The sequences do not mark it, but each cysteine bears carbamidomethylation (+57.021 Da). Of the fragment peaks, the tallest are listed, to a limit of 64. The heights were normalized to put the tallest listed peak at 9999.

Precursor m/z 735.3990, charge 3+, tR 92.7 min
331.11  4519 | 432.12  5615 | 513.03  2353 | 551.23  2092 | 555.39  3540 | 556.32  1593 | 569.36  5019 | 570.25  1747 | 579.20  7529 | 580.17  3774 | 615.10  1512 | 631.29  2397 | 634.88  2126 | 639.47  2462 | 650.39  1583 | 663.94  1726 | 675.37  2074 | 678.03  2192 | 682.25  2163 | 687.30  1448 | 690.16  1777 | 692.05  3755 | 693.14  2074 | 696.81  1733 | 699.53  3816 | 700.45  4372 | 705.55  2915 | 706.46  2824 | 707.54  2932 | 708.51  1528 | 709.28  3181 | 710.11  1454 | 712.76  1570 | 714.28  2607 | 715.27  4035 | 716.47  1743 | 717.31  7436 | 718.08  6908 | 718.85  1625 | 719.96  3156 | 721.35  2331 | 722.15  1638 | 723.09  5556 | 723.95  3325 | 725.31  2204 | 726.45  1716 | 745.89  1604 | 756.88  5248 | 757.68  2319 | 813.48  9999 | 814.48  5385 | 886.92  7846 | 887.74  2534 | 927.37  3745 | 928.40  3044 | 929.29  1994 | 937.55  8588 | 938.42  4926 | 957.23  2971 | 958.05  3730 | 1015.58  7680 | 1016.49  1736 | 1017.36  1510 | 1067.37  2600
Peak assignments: y3 331.11; y4 432.12; b10²⁺ 513.03; b6 551.23; b11²⁺ 569.36; y5 579.20; y5 isotope 580.17; b12²⁺ 634.88; y11²⁺ 639.47; b7 650.39; b14²⁺ 756.88; b15²⁺ 813.48; b16²⁺ 886.92; b9 927.37; b17²⁺ 937.55; b19²⁺ 1015.58; y9 1067.37
Possible sequences:
- IPAIGVVYNPIMDELFTGVR (probable)
Modifications: none
Formula: C102H162N24O28S
Mass error: +1.8 ppm
Matched intensity: 39%
Backbone bonds with an ion: 11 of 19
Neutral mass: 2203.175 Da
Residues whose order the peaks leave open: I1-V6, Y8-N9, D13-E14, G18-V19

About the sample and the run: Enzyme: trypsin. Ion dissociation was performed by CID. Fragment masses are of low resolution, good to about 0.5 m/z.